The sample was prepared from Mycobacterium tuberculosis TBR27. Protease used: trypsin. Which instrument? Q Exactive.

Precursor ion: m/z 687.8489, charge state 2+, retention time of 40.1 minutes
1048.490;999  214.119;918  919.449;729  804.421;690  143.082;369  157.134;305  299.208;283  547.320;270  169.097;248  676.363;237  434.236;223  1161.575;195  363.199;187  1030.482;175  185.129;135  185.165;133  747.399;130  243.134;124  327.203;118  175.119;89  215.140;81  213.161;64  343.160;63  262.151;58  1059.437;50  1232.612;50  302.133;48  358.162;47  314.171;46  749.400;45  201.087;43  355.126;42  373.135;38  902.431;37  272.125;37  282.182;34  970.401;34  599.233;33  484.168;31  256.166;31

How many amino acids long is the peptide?
Number of residues: 14.

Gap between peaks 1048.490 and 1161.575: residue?
The difference is 113.085, which corresponds to leucine or isoleucine (L/I), residue mass 113.084.

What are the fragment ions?
175.119: y1 +R, 262.151: y2 +S, 363.199: y3 +T, 434.236: y4 +A, 547.320: y5 +L, 676.363: y6 +E, 747.399: y7 +A, 804.421: y8 +G, 919.449: y9 +D, 1048.490: y10 +E, 1161.575: y11 +I, 1232.612: y12 +A, 143.082: b2 +AA, 214.119: b3 +A, 327.203: b4 +I, 1030.482: y10-18, 299.208: a4, 157.134: int. AI-28, 185.129: int. AI, 201.087: int. AE, 215.140: int. IE-28, 243.134: int. IE, 256.166: int. AAI, 314.171: int. AIE, 358.162: int. IED, 373.135: int. EDGA

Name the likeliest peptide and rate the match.
AAAIEDGAELATSR (confidence 0.99)

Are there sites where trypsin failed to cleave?
None.

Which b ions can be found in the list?
b2, b3 and b4.

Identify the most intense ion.
You are looking at y10 at m/z 1048.490, which corresponds to the last 10 residues (EDGAELATSR), charge 1+.

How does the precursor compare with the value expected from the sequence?
The theoretical value, m/z 687.8466, yields a relative error of +3.3 ppm.